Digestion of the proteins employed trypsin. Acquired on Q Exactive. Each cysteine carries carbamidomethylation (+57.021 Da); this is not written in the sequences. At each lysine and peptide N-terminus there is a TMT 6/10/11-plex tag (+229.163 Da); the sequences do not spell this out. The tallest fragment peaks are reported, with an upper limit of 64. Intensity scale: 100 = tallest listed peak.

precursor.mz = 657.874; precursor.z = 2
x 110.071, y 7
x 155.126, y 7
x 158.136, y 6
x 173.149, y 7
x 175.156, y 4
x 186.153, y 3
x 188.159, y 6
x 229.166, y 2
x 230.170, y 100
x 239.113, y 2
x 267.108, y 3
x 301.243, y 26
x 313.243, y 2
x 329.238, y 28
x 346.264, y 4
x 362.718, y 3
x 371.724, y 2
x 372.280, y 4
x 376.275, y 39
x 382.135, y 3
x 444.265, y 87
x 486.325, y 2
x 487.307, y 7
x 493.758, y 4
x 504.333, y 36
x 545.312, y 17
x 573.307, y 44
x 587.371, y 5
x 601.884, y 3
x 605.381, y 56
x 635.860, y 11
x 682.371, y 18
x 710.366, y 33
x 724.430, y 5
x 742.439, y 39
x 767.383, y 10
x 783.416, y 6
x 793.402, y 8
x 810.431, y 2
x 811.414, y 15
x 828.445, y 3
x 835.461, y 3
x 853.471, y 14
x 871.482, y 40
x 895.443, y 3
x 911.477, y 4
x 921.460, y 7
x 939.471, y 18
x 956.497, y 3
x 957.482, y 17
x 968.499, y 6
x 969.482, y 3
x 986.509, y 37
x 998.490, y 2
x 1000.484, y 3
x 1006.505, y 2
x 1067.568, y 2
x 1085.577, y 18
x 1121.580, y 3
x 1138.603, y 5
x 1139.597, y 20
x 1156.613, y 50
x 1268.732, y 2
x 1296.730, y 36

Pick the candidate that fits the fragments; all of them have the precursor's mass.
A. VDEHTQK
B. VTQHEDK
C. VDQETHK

VDEHTQK, labeled A. b and y ions with a match: 14 for A, 5 for B and 7 for C.

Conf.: confident
What each peak is: 110.071 (imm H); 230.170 (tag ion); 239.113 (int. HT); 267.108 (int. EH); 301.243 (a1); 329.238 (b1); 362.718 (y4-H2O++); 371.724 (y4++); 376.275 (y1); 382.135 (int. DEH); 444.265 (b2); 486.325 (y2-H2O); 487.307 (y2-NH3); 493.758 (y6++); 504.333 (y2); 545.312 (a3); 573.307 (b3); 587.371 (y3-H2O); 605.381 (y3); 682.371 (a4); 710.366 (b4); 724.430 (y4-H2O); 742.439 (y4); 783.416 (a5); 793.402 (b5-H2O); 811.414 (b5); 853.471 (y5-H2O); 871.482 (y5); 911.477 (a6); 921.460 (b6-H2O); 939.471 (b6); 968.499 (y6-H2O); 969.482 (y6-NH3); 986.509 (y6)